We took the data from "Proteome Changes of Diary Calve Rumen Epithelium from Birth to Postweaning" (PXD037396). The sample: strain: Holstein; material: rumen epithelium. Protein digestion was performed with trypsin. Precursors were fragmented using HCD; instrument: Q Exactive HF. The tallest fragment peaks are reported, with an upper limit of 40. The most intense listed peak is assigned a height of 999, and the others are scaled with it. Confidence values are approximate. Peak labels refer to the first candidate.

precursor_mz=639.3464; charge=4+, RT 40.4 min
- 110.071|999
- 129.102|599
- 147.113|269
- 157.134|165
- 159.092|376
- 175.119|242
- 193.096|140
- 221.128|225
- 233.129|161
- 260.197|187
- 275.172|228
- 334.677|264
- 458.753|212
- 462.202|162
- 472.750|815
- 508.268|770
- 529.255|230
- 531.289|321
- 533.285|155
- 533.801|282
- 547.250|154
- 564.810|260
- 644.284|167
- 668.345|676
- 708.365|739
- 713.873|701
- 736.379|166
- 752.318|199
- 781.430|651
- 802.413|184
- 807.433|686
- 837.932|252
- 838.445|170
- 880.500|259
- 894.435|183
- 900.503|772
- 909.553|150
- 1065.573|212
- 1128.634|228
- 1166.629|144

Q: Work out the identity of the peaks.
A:
- y1 +R, 175.119
- y4 +EVQ, 531.289
- y5 +H, 668.345
- y5^2, 334.677
- y6 +L, 781.430
- y7 +V, 880.500
- y9 +NA, 1065.573
- y10 +T, 1166.629
- y12^2 +PY, 713.873
- b6, 708.365
- b7 +V, 807.433
- b8^2 +H, 472.750
- b9^2 +A, 508.268
- b10^2 +L, 564.810
- b14^2, 802.413
- b15^2 +A, 837.932
- b13-H2O^2, 736.379
- internal PYTNA, 547.250
- imm H, 110.071

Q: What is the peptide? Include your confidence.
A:
  LPRPEDVHALPYTNAVLHEVQR: very strong